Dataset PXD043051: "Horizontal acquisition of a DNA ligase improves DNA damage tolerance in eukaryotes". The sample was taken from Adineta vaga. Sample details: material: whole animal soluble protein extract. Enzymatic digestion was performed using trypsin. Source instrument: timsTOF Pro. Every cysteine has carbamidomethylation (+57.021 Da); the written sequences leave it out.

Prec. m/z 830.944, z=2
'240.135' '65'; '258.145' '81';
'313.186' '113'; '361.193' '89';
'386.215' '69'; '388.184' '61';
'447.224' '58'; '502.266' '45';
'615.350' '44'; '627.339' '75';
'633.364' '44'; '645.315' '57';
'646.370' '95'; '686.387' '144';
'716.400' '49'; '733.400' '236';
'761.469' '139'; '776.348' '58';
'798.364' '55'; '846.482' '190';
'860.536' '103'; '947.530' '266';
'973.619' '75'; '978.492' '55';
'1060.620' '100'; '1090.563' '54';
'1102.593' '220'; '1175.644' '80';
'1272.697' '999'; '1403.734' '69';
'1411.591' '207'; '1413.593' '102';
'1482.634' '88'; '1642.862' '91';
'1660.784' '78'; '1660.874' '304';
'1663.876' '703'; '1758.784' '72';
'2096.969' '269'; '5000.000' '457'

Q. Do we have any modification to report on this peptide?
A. None to report.

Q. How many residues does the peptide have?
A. The peptide has 15 residues.

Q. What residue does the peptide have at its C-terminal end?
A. Arginine [R].

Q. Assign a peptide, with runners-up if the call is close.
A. LSGMPDLTLTFVNPR - 99%

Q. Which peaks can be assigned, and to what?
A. 1272.70 -> y11 | 1660.87 -> prec | 947.53 -> y8 | 733.40 -> y6 | 846.48 -> y7 | 1060.62 -> y9 | 258.15 -> b3 | 1175.64 -> y10 | 1403.73 -> y12 | 386.22 -> y3 | 240.14 -> b3-H2O

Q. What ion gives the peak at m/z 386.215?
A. m/z 386.215 is labelled y3, which refers to the last 3 residues (NPR), charge 1+.